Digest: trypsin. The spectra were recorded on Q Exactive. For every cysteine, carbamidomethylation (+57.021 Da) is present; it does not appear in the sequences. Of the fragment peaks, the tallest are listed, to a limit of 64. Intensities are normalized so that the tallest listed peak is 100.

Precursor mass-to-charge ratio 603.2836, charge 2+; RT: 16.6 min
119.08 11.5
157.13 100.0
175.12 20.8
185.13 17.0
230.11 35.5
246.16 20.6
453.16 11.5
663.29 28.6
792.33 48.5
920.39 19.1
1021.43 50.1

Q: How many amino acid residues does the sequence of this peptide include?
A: Its length is 10 residues.

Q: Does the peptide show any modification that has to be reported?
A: Modifications to report: none.

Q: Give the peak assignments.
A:
175.12 y1 +R
246.16 y2 +A
663.29 y5 +QCE
792.33 y6 +E
920.39 y7 +Q
1021.43 y8 +T
185.13 b2 +AI
157.13 a2
230.11 internal TQ

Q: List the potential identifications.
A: AITQEQCEAR (99%)

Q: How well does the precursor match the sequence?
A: From the calculated m/z, 603.2826, an error of +1.7 ppm follows.